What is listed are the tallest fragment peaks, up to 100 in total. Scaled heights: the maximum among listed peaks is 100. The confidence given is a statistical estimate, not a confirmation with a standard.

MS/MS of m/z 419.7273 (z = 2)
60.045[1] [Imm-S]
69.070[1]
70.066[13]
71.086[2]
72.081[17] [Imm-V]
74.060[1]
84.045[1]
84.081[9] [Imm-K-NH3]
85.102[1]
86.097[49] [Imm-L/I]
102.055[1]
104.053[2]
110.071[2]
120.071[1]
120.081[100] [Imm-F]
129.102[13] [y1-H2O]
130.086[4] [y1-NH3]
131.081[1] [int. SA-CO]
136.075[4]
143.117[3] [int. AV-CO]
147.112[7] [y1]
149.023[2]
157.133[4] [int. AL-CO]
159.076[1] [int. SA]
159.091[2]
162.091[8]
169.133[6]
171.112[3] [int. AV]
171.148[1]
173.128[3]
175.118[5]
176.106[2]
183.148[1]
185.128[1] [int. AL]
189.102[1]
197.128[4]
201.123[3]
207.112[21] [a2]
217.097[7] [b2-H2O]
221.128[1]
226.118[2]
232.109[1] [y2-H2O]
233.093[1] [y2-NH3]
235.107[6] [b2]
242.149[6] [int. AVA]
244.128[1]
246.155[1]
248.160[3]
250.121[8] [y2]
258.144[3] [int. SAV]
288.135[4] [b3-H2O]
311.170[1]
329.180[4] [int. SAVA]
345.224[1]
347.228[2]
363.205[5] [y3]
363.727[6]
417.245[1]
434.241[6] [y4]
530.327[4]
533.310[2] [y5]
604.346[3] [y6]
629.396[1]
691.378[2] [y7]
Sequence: FSAVALCK
Assignment confidence: confident, 99%
Next best: none
Modifications: none
Precursor mass error: -2.2 ppm
Intensity explained: 76%
From protein: Ubiquitin carboxyl-terminal hydrolase isozyme L1 (UCHL1, P09936)
Location: 214-221
Taxon: Homo sapiens
Neutral mass: 837.440 Da
Stretches of unproven order: none

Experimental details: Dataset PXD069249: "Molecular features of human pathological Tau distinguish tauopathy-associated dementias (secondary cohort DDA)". Taxonomy: Homo sapiens. Conditions of this sample: material: brain tissue, Brodmann area 39; extract: sarkosyl-insoluble fraction; clinical group: progressive supranuclear palsy. enzyme=trypsin. Spectra were recorded on Q Exactive HF using HCD fragmentation.